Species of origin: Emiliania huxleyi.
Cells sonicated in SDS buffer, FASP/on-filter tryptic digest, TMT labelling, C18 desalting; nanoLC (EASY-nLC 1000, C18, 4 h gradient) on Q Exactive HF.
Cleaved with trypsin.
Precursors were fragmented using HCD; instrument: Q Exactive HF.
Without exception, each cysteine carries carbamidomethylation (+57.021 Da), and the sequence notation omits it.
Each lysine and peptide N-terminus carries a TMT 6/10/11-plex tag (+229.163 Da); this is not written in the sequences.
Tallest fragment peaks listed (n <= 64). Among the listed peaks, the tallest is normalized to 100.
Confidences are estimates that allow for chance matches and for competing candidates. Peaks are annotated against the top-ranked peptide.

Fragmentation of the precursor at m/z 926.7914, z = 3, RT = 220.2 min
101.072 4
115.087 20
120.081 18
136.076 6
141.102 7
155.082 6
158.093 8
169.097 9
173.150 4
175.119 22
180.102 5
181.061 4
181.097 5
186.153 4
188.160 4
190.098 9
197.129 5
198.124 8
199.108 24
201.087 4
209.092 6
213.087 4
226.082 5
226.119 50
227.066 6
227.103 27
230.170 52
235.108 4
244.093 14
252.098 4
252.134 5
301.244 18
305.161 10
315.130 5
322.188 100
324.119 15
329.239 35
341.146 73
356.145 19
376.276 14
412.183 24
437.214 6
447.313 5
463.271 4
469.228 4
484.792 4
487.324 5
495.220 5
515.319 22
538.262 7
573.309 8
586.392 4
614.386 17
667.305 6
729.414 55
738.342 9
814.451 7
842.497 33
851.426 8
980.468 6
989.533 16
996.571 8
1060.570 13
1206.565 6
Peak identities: 175.119 is y1, 322.188 is y2, 437.214 is y3, 538.262 is y4, 667.305 is y5, 738.342 is y6, 851.426 is y7, 980.468 is y8, 1206.565 is y10, 329.239 is b1, 515.319 is b2, 614.386 is b3, 729.414 is b4, 842.497 is b5, 989.533 is b6, 1060.570 is b7, 158.093 is y1-NH3, 305.161 is y2-NH3, 996.571 is b7-CH4SO, 301.244 is a1, 487.324 is a2, 586.392 is a3, 141.102 is int(AP-CO), 169.097 is int(AP), 181.097 is int(TP-H2O), 198.124 is int(PQ-CO), 199.108 is int(TP), 201.087 is int(AE), 209.092 is int(PE-H2O), 226.119 is int(PQ), 227.103 is int(PE), 244.093 is int(QD), 315.130 is int(QDA), 341.146 is int(PQD), 356.145 is int(PEE), 412.183 is int(APQD), 469.228 is int(PEEL), 101.072 is imm(Q), 120.081 is imm(F), 230.170 is intact tag
Possible sequences:
#1 VWVDLM(ox)APQDATPEELAETDFR [99%]
Mods: oxidation on M6
Formula: C120[13C]4H189N28[15N]O41S
Backbone bonds with an ion: 16 of 21
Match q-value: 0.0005